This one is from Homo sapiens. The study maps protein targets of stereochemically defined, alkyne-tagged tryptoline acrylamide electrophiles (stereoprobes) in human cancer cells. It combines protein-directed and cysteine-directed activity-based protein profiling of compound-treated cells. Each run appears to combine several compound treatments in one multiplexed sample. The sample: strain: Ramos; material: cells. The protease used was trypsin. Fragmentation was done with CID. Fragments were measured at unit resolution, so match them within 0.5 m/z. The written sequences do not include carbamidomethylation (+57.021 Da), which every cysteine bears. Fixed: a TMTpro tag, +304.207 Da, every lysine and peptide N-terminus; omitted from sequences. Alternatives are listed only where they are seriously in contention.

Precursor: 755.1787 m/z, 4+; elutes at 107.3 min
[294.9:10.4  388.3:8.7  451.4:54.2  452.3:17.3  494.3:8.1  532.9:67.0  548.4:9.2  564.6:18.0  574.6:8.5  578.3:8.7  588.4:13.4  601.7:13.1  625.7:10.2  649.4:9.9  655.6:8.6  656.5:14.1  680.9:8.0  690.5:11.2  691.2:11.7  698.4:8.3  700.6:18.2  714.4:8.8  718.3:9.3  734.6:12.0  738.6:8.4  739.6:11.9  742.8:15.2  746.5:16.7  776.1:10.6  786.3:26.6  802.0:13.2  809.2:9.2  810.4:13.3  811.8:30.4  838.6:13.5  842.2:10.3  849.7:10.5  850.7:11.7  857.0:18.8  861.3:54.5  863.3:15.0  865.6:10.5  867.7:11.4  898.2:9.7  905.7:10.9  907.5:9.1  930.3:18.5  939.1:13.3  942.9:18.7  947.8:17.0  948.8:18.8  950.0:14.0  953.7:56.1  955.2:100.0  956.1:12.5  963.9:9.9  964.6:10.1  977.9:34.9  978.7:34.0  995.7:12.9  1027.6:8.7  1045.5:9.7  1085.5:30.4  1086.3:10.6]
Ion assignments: [(451.4, "y1"), (588.4, "y2"), (294.9, "y2^2"), (849.7, "y4"), (964.6, "y5"), (977.9, "y14^2"), (532.9, "b4^2"), (811.8, "b9^2"), (861.3, "b10^2"), (942.9, "b11^2"), (1027.6, "b13^2"), (1085.5, "b14^2"), (452.3, "y1 M+1")]
Likeliest peptide: IVKDGEEEIVYAVDFNHK
P(correct): 0.99
Other contenders: none
Chemical formula: C119[13C]21H220N26[15N]6O40 | Calculated mass: 3016.6691 Da | Error: +5.5 ppm | Explained intensity: 32% | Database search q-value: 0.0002 | Taxon: Homo sapiens | Measured neutral mass: 3016.686 Da | Residues the ladder does not order: I1-D4, G5-I9, A12-V13, F15-N16